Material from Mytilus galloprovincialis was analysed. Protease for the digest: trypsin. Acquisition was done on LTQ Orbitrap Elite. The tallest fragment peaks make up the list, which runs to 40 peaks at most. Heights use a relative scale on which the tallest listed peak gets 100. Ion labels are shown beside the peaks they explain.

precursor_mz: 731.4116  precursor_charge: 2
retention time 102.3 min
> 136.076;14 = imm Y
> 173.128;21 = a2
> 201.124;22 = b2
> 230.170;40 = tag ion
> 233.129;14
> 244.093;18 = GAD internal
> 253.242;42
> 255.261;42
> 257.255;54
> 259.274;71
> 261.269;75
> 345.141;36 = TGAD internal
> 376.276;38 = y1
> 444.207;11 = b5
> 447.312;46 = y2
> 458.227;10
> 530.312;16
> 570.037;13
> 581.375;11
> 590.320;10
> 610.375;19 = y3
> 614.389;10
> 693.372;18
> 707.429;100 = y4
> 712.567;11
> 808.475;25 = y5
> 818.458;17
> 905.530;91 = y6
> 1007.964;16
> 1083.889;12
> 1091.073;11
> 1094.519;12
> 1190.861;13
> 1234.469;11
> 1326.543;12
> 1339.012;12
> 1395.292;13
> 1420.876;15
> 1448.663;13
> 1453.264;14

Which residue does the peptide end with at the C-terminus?
That is lysine (K).

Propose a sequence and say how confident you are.
VTGADLPTPYAK[+229.1629]
Confidence: 99%
Could also be: none found